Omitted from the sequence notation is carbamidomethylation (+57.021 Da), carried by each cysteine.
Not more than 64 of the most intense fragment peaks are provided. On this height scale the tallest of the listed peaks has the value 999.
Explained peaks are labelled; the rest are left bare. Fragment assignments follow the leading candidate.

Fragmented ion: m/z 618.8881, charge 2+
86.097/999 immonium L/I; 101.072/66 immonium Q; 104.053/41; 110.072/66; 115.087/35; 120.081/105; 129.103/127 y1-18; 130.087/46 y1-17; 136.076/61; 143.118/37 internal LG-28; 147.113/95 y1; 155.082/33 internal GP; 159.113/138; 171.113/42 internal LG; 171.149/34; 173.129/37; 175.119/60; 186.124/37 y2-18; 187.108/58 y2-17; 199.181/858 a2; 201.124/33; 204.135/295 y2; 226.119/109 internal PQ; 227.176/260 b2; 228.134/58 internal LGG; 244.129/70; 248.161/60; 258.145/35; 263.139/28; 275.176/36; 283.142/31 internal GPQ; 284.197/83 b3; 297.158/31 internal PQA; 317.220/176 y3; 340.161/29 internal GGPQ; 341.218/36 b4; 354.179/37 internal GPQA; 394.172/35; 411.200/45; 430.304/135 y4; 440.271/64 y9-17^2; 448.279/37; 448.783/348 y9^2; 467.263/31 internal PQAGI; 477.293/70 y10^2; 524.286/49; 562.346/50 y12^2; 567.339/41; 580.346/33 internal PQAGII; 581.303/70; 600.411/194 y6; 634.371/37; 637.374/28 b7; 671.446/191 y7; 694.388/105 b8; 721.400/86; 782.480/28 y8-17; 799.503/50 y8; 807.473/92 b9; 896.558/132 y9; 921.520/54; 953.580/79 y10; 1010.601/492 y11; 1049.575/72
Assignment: LLGGPQAGIILGK (secure, 99%)
Modifications: none
Matched intensity: 81%
Cleavages seen: 12 of 12
Order taken from the database: none

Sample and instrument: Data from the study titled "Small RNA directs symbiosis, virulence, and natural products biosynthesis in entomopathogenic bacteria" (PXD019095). The biological material was derived from Photorhabdus laumondii. Protease used: trypsin. MS instrument: Q Exactive.